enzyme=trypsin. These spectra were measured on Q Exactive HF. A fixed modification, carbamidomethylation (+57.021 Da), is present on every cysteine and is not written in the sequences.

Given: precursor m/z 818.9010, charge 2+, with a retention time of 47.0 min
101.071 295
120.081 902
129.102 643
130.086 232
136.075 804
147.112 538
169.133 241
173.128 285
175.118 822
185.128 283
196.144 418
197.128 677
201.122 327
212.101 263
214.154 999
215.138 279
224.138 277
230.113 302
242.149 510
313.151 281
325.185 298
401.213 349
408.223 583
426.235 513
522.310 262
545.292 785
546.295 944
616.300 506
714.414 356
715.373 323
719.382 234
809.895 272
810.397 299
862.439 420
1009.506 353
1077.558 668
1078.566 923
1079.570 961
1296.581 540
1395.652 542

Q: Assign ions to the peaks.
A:
ion	m/z
y1 +R	175.12
y3 +PE	401.21
y5 +TN	616.30
y6 +V	715.37
y7 +F	862.44
y8 +F	1009.51
y11 +GDD	1296.58
y12 +V	1395.65
b2 +QL	242.15
b2-H2O	224.14
a1	101.07
a2	214.15
precursor-H2O^2	809.90
TNP internal	313.15
imm. F	120.08
precursor-H2O^2 13C	810.40

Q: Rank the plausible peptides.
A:
  QLVGDDFFVTNPER (prob. 0.99)

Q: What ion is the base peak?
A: m/z 214.154 corresponds to a2, i.e. the first 2 residues (QL), charge 1+, minus CO.

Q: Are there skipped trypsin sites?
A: None were missed.

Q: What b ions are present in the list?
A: b2.